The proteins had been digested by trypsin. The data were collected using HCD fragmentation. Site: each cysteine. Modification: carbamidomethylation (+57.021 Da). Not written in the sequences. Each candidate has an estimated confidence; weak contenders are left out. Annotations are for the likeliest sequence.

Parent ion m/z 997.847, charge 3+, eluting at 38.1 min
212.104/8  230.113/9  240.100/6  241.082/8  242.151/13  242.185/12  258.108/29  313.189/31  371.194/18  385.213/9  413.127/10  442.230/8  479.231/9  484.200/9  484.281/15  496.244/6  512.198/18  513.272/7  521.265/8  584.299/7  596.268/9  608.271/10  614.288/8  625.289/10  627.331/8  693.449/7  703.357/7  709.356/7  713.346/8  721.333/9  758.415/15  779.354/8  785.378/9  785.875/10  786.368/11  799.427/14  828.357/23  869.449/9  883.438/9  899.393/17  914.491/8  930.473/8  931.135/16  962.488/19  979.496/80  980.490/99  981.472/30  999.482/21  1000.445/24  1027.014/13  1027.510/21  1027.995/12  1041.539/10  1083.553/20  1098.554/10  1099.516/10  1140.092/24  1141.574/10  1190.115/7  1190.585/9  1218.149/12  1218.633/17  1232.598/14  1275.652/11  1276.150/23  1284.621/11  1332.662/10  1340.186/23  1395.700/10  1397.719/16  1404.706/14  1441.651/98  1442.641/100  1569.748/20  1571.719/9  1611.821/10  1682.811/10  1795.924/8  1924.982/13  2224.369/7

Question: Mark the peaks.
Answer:
mz,ion
479.231,y4
608.271,y5 +E
828.357,y7 +GY
899.393,y8 +A
1000.445,y9 +T
1099.516,y10 +V
1441.651,y13 +PNM
721.333,y13++
1569.748,y14 +K
785.378,y14++
1682.811,y15 +L
1795.924,y16 +L
962.488,y18++ +GA
1027.014,y19++ +E
1083.553,y20++ +L
1140.092,y21++ +L
1218.149,y23++ +GV
1275.652,y24++ +N(deam)
1340.186,y25++ +E
313.189,b3 +ALQ
442.230,b4 +E
614.288,b6 +N(deam)G
713.346,b7 +V
1395.700,y26-NH3++
596.268,b6-H2O
212.104,internal TAG-H2O
230.113,internal TAG
240.100,internal EGA-H2O
242.151,internal GAL
258.108,internal EGA
371.194,internal LQE
385.213,internal N(deam)GVL
785.875,y14++ iso1
1027.510,y19++ iso1
1276.150,y24++ iso1

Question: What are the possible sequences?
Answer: ALQEN(deam)GVLLEGALLKPNMVTAGYECTAK - 90%

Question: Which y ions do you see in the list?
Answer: y4, y5, y7, y8, y9, y10, y13, y14, y15, y16, y18, y19, y20, y21, y23, y24 and y25.